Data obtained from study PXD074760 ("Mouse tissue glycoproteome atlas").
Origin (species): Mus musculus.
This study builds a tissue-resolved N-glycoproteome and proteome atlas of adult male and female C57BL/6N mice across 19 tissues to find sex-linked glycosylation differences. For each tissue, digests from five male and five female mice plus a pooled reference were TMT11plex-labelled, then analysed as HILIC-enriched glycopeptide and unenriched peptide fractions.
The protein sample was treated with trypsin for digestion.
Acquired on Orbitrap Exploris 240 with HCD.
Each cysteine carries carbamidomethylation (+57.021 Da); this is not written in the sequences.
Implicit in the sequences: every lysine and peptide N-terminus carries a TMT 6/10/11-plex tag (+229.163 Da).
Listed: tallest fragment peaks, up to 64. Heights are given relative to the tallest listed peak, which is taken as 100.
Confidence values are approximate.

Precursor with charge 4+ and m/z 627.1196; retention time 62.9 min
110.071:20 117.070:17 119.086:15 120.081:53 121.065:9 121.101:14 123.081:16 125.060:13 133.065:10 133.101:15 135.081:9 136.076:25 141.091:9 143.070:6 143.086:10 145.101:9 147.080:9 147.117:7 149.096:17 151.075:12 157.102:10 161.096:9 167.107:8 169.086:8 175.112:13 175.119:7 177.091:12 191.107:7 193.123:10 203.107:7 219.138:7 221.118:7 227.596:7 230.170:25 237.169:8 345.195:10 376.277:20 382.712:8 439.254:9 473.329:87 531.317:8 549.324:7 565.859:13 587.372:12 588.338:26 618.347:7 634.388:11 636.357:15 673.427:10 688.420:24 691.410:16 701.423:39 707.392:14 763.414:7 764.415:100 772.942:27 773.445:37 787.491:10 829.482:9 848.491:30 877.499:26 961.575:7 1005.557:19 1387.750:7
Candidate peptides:
* MIGGLFIYNHKGEVLISR, confident, 99%
Mods: only the fixed ones | Elemental formula: C110[13C]8H191N27[15N]2O28S | Calculated mass: 2504.4343 Da | Backbone bonds with an ion: 10 of 17 | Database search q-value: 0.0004 | Organism: Mus musculus | Precursor neutral mass: 2504.449 Da | Order not shown by the fragments: M1-G3, G12-S17
Fragment matches:
| m/z | ion |
|---|---|
| 175.119 | y1 |
| 773.445 | y7 |
| 565.859 | y8^2 |
| 634.388 | y9^2 |
| 691.410 | y10^2 |
| 772.942 | y11^2 |
| 829.482 | y12^2 |
| 531.317 | b3 |
| 588.338 | b4 |
| 701.423 | b5 |
| 848.491 | b6 |
| 961.575 | b7 |
| 673.427 | a5 |
| 110.071 | H immonium |
| 120.081 | F immonium |
| 136.076 | Y immonium |
| 230.170 | cleaved tag |